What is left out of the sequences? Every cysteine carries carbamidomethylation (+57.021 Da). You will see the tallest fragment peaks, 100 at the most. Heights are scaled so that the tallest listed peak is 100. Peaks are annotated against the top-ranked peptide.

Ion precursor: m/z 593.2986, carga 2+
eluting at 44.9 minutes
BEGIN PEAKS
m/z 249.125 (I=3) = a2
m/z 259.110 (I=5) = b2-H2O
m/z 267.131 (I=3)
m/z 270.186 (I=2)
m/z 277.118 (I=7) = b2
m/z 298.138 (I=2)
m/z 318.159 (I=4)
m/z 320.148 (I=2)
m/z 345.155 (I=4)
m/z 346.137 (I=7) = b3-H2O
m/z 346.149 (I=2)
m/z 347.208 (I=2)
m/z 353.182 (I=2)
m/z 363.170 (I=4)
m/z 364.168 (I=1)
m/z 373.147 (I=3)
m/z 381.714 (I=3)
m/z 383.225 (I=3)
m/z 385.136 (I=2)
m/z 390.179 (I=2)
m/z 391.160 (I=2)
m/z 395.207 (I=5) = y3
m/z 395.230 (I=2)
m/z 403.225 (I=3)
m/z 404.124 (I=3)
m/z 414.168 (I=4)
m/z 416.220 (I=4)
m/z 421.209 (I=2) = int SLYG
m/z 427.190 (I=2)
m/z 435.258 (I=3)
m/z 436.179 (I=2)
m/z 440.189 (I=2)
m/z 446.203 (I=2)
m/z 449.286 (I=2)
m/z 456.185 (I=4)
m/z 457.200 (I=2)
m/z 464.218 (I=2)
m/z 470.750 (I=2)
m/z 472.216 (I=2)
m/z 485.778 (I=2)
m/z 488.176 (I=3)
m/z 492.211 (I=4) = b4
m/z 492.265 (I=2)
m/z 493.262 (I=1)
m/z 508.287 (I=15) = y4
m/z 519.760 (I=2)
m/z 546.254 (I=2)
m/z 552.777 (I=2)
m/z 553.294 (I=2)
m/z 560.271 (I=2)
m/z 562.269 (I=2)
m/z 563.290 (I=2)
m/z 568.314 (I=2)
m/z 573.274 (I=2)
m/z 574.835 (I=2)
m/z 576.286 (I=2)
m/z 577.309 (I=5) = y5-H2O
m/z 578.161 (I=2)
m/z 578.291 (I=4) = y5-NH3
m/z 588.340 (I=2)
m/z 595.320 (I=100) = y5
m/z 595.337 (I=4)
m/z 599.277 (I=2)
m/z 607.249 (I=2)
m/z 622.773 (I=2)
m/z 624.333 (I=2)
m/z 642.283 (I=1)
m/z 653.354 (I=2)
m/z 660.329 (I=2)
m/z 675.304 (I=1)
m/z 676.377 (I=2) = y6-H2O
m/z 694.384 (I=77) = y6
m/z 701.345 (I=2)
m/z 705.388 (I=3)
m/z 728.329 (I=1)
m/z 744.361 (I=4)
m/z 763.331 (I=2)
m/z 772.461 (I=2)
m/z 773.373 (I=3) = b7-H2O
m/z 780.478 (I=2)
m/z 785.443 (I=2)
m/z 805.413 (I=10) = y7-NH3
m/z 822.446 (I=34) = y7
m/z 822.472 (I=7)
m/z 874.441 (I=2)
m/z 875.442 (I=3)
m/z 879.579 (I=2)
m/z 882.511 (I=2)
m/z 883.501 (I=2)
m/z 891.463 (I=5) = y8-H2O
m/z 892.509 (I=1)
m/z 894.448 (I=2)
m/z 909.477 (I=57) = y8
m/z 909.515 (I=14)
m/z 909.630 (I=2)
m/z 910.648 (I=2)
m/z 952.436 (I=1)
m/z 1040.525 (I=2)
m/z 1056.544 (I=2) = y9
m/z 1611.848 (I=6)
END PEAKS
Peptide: EFSQVSLYGR
How sure: secure, 99%
Elemental formula: C53H80N14O17
Matched intensity: 64%
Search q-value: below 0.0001
Neutral mass: 1184.583 Da
Residues the ladder does not order: Y8-R10

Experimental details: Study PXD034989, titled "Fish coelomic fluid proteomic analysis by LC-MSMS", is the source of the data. The protein sample was treated with trypsin for digestion. Instrument: timsTOF Pro.